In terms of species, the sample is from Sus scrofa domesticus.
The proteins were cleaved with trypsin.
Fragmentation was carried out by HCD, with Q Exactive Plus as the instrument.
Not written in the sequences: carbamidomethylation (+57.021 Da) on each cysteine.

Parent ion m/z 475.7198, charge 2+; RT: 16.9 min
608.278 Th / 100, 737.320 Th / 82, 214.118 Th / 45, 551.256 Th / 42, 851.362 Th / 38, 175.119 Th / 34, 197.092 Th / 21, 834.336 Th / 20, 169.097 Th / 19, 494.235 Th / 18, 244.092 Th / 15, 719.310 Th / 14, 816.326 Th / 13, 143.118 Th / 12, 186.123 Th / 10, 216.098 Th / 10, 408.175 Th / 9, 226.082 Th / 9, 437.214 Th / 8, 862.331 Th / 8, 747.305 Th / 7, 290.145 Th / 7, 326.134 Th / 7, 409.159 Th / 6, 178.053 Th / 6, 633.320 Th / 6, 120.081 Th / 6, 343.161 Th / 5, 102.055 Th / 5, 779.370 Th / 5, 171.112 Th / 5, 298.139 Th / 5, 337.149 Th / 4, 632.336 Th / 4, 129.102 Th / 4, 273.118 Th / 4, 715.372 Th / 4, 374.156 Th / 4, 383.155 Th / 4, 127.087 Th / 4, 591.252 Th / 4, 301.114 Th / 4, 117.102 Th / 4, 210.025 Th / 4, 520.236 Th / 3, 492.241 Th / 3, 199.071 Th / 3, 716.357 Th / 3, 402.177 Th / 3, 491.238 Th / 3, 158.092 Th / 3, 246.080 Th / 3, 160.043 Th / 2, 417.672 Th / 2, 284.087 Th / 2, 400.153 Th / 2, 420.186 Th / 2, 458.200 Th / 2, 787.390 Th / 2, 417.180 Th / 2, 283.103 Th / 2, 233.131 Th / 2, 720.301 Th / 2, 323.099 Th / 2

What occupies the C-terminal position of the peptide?
R = arginine.

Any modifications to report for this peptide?
None.

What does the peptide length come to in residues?
Residues: 9.

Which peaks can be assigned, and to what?
175.119 = y(1), 290.145 = y(2), 437.214 = y(3), 494.235 = y(4), 551.256 = y(5), 608.278 = y(6), 737.320 = y(7), 851.362 = y(8), 214.118 = b(2), 343.161 = b(3), 158.092 = y(1)-NH3, 273.118 = y(2)-NH3, 420.186 = y(3)-NH3, 591.252 = y(6)-NH3, 719.310 = y(7)-H2O, 834.336 = y(8)-NH3, 417.180 = y(8)-H2O++, 417.672 = y(8)-NH3++, 197.092 = b(2)-NH3, 326.134 = b(3)-NH3, 383.155 = b(4)-NH3, 186.123 = a(2), 216.098 = internal NE-CO, 226.082 = internal NE-H2O, 244.092 = internal NE, 283.103 = internal NEG-H2O, 301.114 = internal NEG, 102.055 = imm. E, 120.081 = imm. F

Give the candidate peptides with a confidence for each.
VNEGGGFDR - 0.99